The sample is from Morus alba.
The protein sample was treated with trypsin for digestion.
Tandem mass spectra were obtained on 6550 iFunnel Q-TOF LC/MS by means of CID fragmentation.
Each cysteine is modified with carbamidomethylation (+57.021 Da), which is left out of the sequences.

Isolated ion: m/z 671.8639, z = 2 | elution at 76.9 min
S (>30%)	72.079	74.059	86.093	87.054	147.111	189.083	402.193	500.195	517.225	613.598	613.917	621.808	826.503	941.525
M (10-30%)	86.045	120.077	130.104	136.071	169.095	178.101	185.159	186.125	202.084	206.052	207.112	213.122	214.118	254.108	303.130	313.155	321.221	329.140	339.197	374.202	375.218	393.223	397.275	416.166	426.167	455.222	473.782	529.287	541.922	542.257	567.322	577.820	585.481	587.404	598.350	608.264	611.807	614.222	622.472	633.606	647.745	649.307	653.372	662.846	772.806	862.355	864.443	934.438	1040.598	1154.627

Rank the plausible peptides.
  TSNVDPLQLLDK	near certain

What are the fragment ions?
{"147.111": "y1", "375.218": "y3", "826.503": "y7", "941.525": "y8", "1040.598": "y9", "1154.627": "y10", "577.820": "y10++", "189.083": "b2", "303.130": "b3", "402.193": "b4", "517.225": "b5", "598.350": "y5-H2O", "500.195": "b5-NH3", "74.059": "a1", "374.202": "a4", "662.846": "precursor-H2O++", "72.079": "immonium V", "86.093": "immonium L/I", "87.054": "immonium N"}